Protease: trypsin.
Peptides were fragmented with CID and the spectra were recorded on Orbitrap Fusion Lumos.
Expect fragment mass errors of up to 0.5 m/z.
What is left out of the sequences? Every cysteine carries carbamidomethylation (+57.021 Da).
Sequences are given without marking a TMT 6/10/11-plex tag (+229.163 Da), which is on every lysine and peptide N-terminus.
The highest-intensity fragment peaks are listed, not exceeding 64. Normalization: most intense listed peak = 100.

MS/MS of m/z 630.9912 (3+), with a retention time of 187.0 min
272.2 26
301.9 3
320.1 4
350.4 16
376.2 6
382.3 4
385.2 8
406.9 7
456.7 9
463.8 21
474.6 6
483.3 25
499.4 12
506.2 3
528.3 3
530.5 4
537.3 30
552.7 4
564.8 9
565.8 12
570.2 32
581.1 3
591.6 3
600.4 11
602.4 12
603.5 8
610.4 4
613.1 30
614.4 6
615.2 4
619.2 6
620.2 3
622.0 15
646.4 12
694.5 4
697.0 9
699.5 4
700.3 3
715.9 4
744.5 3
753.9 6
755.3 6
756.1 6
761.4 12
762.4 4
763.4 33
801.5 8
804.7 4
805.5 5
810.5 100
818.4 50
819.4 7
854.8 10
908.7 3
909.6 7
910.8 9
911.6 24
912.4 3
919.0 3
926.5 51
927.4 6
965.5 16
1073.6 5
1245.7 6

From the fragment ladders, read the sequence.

Precursor: m/z 630.9912; charge: 3+; neutral mass: 1889.952 Da.

y series | from C-terminus | start H2O + H+ (19.018):
y2 272.2: +253.2 = maybe P + R; order not shown
y3 385.2: +113.0 = L/I
y4 499.4: +114.2 = N
y5 646.4: +147.0 = F
y6 761.4: +115.0 = D
y7 818.4: +57.0 = G
y8 965.5: +147.1 = F
Subtracting the last y ion from MH+: 925.5 = a gap (residues unknown)

b ladder, read from the N-terminal end, beginning with a proton (1.007):
b? 600.4: +599.4 = a gap (residues unknown)
b? 763.4: +163.0 = Y
b? 926.5: +163.1 = Y
b? 1073.6: +147.1 = F
b? 1245.7: +172.1 = maybe A + T, or D + G; order not shown

What the steps support is <599.4>YYFGDFNL<253.2>; they leave the rest open. Read L as L or I.

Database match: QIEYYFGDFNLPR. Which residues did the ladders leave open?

[TMT6plex]-QIE accounts for the 599.4 gap (calc. 599.348).
PR accounts for the 253.2 gap (calc. 253.154).
Total: 1889.951 Da calculated, 1889.952 Da from the precursor.

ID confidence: very high
Fragment ions: 272.2 y2, 385.2 y3, 499.4 y4, 646.4 y5, 761.4 y6, 818.4 y7, 965.5 y8, 483.3 y8(2+), 564.8 y9(2+), 600.4 b3, 763.4 b4, 926.5 b5, 463.8 b5(2+), 1073.6 b6, 537.3 b6(2+), 565.8 b7(2+), 1245.7 b8, 697.0 b9(2+), 753.9 b10(2+), 810.5 b11(2+), 528.3 b6-H2O(2+), 801.5 b11-H2O(2+) or y7-NH3, 762.4 y6 M+1, 819.4 y7 M+1, 927.4 b5 M+1